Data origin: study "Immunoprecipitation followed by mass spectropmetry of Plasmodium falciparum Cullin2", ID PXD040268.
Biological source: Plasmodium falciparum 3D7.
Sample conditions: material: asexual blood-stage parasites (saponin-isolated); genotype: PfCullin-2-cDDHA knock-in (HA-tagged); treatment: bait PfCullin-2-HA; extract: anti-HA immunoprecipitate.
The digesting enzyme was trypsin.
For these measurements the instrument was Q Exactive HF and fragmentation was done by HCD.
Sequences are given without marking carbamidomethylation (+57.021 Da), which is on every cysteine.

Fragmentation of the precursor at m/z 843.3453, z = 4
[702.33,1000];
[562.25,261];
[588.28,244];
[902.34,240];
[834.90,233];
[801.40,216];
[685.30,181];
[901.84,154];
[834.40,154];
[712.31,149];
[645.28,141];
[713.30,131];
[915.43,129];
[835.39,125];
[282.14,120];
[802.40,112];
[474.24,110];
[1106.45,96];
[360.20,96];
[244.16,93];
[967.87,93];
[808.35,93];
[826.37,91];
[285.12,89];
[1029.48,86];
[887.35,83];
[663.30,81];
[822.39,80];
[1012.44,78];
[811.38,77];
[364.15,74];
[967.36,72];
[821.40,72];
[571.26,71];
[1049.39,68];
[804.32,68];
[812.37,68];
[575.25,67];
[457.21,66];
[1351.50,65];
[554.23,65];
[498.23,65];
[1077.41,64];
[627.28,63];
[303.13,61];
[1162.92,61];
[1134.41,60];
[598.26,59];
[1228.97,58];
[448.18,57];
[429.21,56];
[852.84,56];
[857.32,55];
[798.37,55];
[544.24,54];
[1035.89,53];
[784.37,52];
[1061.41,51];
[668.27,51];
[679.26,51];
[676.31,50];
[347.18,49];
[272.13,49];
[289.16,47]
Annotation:
- 272.13: y2-NH3
- 285.12: b3-H2O
- 289.16: y2
- 303.13: b3
- 360.20: y3
- 448.18: b4-H2O
- 457.21: y4-NH3
- 474.24: y4
- 571.26: y5-NH3
- 588.28: y5
- 685.30: y6-NH3
- 702.33: y6
- 784.37: y7-NH3
- 801.40: y7
- 804.32: b7
- 887.35: b8-H2O
- 901.84: b16++
- 902.34: b16++ isotope
- 915.43: y8
- 967.36: b17++
- 1012.44: y9-NH3
- 1029.48: y9
- 1077.41: b19++
- 1106.45: b10
- 1162.92: b21-NH3++
Assignment: NSTYHNSTSNMNINADMYGSTNNVNNNANR with a potassium ion in place of a proton (+37.956 Da) (unlocalised)
Conf.: about even
Other contenders: none found
Precursor neutral mass: 3369.352 Da